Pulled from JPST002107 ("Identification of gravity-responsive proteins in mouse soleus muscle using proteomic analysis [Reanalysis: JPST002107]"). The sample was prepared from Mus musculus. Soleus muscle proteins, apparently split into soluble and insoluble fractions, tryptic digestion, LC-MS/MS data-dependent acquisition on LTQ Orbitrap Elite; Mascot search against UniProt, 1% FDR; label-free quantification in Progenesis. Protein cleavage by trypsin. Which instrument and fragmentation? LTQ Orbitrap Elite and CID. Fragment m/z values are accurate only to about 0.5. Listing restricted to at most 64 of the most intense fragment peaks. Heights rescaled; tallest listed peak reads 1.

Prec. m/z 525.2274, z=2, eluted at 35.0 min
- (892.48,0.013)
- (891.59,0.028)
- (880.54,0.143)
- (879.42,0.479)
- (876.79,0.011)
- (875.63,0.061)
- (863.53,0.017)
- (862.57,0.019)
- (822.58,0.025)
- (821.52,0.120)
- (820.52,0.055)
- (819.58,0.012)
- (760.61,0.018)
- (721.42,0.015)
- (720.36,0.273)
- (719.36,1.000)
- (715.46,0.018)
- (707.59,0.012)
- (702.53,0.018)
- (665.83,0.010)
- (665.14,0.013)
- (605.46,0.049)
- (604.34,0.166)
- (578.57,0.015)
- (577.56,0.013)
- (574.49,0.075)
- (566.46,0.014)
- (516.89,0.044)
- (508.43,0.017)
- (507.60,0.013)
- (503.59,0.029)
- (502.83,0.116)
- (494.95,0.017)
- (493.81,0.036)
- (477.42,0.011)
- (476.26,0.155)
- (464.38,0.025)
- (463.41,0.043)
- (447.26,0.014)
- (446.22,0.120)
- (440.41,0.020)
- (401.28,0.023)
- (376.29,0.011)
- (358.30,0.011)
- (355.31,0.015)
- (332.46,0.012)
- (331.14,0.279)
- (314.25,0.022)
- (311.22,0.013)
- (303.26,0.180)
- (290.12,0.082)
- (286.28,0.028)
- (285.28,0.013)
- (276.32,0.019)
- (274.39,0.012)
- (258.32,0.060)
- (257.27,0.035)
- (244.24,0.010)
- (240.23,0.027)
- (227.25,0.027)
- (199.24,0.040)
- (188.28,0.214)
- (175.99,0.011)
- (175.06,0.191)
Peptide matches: {"(+57.02)-IC(+57.02)DQWDR": 0.80, "none of these": 0.20}
Measured neutral mass: 1048.440 Da
Annotation: 175.06 y1 | 290.12 y2 | 476.26 y3 | 604.34 y4 | 719.36 y5 | 879.42 y6 | 331.14 b2 | 446.22 b3 | 303.26 a2 | 447.26 b3 isotope | 477.42 y3 isotope | 605.46 y4 isotope | 720.36 y5 isotope | 880.54 y6 isotope